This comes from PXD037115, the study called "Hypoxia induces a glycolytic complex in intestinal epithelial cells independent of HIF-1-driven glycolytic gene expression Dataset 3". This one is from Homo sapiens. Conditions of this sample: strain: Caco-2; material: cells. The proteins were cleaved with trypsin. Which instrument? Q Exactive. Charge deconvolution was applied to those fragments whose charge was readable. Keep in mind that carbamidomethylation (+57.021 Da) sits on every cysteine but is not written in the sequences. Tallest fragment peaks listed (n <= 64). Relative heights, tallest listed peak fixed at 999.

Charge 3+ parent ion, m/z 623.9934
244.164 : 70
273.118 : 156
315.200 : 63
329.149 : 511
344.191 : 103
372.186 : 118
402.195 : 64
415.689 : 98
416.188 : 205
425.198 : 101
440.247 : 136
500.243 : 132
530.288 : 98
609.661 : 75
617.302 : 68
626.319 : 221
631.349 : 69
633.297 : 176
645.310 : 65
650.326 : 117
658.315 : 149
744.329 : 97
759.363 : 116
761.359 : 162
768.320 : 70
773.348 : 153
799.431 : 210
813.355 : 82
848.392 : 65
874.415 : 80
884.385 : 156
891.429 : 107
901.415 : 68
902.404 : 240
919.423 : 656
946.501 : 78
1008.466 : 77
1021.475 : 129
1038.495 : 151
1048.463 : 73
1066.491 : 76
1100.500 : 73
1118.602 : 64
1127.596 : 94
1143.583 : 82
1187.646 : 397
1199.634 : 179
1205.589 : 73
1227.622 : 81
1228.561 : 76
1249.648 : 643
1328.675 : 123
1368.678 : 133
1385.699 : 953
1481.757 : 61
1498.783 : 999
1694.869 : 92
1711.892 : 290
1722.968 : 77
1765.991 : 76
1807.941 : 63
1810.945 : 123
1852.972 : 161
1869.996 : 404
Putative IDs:
1. SANVLGEAQKLNDSQAPK - 0.99
PTMs: none
Elemental formula: C78H132N24O29
Matched intensity: 34%
Bonds covered: 10 of 17
Source protein: Immunoglobulin G-binding protein A (spa, P38507)
Precursor neutral mass: 1868.958 Da
Matched peaks: 1498.78 -> y14 | 1385.70 -> y13 | 1711.89 -> y16 | 799.43 -> y15^2 | 1199.63 -> y11 | 273.12 -> b3 | 1368.68 -> y13-NH3 | 1328.68 -> y12 | 372.19 -> b4 | 759.36 -> y7 | 344.19 -> a4 | 530.29 -> y5 | 1694.87 -> y16-NH3 | 244.16 -> y2 | 315.20 -> y3 | 1481.76 -> y14-NH3